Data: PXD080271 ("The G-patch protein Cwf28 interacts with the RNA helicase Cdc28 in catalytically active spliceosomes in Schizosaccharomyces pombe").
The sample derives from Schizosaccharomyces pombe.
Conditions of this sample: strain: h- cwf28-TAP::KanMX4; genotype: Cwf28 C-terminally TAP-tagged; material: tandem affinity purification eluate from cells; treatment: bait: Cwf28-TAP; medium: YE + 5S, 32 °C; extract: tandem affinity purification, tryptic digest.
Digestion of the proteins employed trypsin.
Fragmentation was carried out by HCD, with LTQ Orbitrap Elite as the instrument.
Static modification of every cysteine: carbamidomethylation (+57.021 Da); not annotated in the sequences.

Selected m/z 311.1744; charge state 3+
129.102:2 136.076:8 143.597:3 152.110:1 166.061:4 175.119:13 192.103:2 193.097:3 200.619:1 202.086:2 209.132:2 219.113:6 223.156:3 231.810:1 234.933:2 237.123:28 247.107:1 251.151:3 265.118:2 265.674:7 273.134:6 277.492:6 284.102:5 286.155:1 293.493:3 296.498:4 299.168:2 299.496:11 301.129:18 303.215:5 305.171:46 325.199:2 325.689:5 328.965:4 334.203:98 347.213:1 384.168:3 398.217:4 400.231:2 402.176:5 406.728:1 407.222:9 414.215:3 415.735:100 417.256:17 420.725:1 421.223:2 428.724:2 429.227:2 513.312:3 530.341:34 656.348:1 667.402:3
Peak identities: imm. Y (136.076), y2-NH3^2+ (143.597), y2^2+ (152.110), y1 (175.119), y3-NH3^2+ (200.619), y3^2+ (209.132), int. HL-CO (223.156), a2 (237.123), b2-H2O (247.107), int. HL (251.151), b2 (265.118), y4^2+ (265.674), int. YH-CO (273.134), y6^3+ (277.492), int. YH (301.129), y2 (303.215), precursor-H2O^3+ (305.171), y5-NH3^2+ (325.689), y5^2+ (334.203), b3-H2O (384.168), y3-NH3 (400.231), b3 (402.176), y6-NH3^2+ (407.222), int. YHL (414.215), y6^2+ (415.735), y3 (417.256), y4-NH3 (513.312), y4 (530.341), y5 (667.402)
Candidate: TYHLNKR (confident)
Mods: none
Elemental formula: C41H66N14O11
Theoretical neutral mass: 930.5035 Da
Error: -2.3 ppm
Matched intensity: 87%
Bonds covered: 6 of 6
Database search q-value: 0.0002
From protein: Pre-mRNA-splicing factor cwf22 (cwf22, Q9P6R9)